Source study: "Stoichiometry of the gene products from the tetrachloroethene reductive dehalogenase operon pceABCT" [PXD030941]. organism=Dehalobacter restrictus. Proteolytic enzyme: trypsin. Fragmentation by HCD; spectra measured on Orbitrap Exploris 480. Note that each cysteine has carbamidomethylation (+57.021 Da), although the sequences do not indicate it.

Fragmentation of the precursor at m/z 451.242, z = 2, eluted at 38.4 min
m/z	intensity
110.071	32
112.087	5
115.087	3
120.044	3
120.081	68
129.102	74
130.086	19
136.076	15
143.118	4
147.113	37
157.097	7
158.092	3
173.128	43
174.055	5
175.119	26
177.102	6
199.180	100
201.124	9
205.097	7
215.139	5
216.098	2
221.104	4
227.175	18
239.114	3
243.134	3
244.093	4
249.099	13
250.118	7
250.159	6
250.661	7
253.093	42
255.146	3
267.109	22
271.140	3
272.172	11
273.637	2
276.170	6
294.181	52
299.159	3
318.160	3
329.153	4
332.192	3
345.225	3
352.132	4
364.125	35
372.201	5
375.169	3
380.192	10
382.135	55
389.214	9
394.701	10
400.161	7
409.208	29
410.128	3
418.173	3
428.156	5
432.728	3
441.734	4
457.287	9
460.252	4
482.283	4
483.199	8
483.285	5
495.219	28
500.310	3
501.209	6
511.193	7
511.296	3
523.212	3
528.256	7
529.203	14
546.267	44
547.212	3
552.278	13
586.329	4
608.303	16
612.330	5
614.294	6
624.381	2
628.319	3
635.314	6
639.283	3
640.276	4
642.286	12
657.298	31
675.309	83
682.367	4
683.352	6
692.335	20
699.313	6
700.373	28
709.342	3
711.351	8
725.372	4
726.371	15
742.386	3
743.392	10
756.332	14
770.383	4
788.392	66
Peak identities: y1 147.113 | y2 294.181 | y3 409.208 | y4 546.267 | y4++ 273.637 | y5 675.309 | y6 788.392 | y6++ 394.701 | b2 227.175 | b5 608.303 | y1-H2O 129.102 | y1-NH3 130.086 | y2-H2O 276.170 | y4-H2O 528.256 | y5-H2O 657.298 | y5-H2O++ 329.153 | y6-H2O 770.383 | a2 199.180 | int IE-CO 215.139 | int EH-CO 239.114 | int IE 243.134 | int EH-H2O 249.099 | int HD 253.093 | int EH 267.109 | int EHD-H2O 364.125 | int IEH 380.192 | int EHD 382.135 | int HDF 400.161 | int IEHD 495.219 | int EHDF 529.203 | imm. H 110.071 | imm. F 120.081
Ranking:
- IIEHDFK | 99%
Elemental formula: C42H64N10O12
Cleavages seen: 6 of 6
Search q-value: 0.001
Protein match: LL-diaminopimelate aminotransferase (dapL, A0A857DJM9)
Taxon: Dehalobacter restrictus
Measured neutral mass: 900.469 Da
Order not shown by the fragments: none